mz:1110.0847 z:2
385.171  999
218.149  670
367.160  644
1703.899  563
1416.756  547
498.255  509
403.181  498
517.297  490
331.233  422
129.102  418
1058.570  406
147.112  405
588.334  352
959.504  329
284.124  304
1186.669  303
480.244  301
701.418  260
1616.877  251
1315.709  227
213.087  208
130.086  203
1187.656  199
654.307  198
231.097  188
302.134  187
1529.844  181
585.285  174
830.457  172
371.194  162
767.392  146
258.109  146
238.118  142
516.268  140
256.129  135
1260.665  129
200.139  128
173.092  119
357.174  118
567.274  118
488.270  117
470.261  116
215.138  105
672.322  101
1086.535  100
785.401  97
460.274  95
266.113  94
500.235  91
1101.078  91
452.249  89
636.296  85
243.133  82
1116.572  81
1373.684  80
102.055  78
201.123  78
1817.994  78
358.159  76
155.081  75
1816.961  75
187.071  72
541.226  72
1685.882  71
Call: EIASISSLTEKTEELAGQ(+0.98)IAK
Match confidence: 98%
Other candidates: none in contention
PTMs: deamidation on Q18
Elemental formula: C95H163N23O37
Calculated mass: 2218.1580 Da
Precursor error: -1.4 ppm
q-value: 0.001
Protein match: Uncharacterized protein (PCOR1329_LOCUS41944, A0ABN9TTR1)
Residues: 135-155
Observed mass: 2218.155 Da
Order not shown by the fragments: E1-I2, A3-T12
Identified fragments:
ion	m/z
a1	102.055
y1-H2O	129.102
y1-NH3	130.086
y1	147.112
y2-H2O	200.139
y2-NH3	201.123
a2	215.138
y2	218.149
b2	243.133
AGQ(+0.98) internal	258.109
y3	331.233
ELAG internal	371.194
y4	460.274
y5	517.297
y6	588.334
y7	701.418
y8	830.457
y9	959.504
p-H2O^2	1101.078
b12	1260.665

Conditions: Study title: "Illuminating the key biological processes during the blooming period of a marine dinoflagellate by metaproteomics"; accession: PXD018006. Sample species: Prorocentrum donghaiense. Sample conditions: material: cells (field phytoplankton); setting: coastal sea, dinoflagellate bloom area; extract: tryptic peptides, high-pH reversed-phase fraction. Peptides were generated by digestion with trypsin. The instrument was Q Exactive HF, and the fragmentation method was HCD.